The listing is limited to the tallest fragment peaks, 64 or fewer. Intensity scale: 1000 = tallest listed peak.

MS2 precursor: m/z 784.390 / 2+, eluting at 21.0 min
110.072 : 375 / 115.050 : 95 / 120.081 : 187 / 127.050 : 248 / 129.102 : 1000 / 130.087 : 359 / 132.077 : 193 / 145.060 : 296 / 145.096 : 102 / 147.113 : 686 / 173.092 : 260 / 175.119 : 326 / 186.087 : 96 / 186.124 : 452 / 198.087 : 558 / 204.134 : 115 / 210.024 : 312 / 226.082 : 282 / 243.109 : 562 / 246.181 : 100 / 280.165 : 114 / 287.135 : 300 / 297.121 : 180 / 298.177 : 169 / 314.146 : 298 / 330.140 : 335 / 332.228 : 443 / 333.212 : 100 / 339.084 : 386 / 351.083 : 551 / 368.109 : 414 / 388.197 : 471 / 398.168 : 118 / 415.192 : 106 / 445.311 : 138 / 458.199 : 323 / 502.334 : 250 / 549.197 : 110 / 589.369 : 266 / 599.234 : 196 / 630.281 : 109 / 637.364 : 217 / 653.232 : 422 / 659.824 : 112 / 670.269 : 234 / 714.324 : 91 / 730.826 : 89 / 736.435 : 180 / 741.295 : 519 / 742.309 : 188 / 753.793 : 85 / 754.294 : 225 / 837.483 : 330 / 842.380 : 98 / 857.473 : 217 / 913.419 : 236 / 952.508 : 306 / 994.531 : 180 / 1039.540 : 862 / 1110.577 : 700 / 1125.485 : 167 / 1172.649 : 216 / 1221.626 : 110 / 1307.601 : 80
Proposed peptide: (+43.01)-TANQASDTFSGIGKK (near certain)
Matched intensity: 44% | Backbone bonds with an ion: 12 of 14 | Taxon: Homo sapiens | Measured neutral mass: 1566.765 Da | Residues the ladder does not order: A2-N3, G13-K14
Peak annotations: y1+ = 147.113, y3+ = 332.228, y4+ = 445.311, y5+ = 502.334, y6+ = 589.369, y7+ = 736.435, y8+ = 837.483, y9+ = 952.508, y10+ = 1039.540, y11+ = 1110.577, b1+ = 145.060, b3+ = 330.140, b4+ = 458.199, y1-H2O+ = 129.102, y1-NH3+ = 130.087, b2-H2O+ = 198.087, int QAS = 287.135, int ANQ = 314.146, Imm-F = 120.081

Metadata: Sample: Homo sapiens. Digest: trypsin. The fragmentation method was HCD.